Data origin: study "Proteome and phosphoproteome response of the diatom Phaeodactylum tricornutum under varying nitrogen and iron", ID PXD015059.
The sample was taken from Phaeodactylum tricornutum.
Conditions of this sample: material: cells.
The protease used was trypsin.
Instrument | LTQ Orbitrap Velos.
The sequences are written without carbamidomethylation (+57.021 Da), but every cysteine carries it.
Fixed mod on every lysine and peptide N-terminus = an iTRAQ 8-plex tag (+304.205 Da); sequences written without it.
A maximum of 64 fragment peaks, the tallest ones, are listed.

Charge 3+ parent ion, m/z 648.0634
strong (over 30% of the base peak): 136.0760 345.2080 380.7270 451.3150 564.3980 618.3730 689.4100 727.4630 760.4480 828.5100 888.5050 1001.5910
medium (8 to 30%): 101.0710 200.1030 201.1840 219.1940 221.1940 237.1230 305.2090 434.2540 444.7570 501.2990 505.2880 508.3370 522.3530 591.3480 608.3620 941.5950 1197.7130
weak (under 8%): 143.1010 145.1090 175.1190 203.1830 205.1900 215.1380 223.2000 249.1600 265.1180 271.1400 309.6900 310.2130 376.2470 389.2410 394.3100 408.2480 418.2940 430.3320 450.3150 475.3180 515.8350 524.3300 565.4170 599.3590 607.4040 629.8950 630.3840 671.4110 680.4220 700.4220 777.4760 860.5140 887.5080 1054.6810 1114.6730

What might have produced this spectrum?
1. EAIAAQLLTYLK (confidence 0.99)

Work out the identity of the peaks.
101.0710 imm(Q); 136.0760 imm(Y); 200.1030 internal AQ; 215.1380 internal LT; 237.1230 internal TY-CO; 265.1180 internal TY; 271.1400 internal AAQ; 305.2090 tag ion; 434.2540 b1; 451.3150 y1; 505.2880 b2; 564.3980 y2; 618.3730 b3; 689.4100 b4; 727.4630 y3; 760.4480 b5; 828.5100 y4; 860.5140 a6; 888.5050 b6; 941.5950 y5; 1001.5910 b7; 1054.6810 y6; 1114.6730 b8; 1197.7130 b9-H2O

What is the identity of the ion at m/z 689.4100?
The ion observed at m/z 689.4100 is b4. It represents the first 4 residues (EAIA), charge 1+.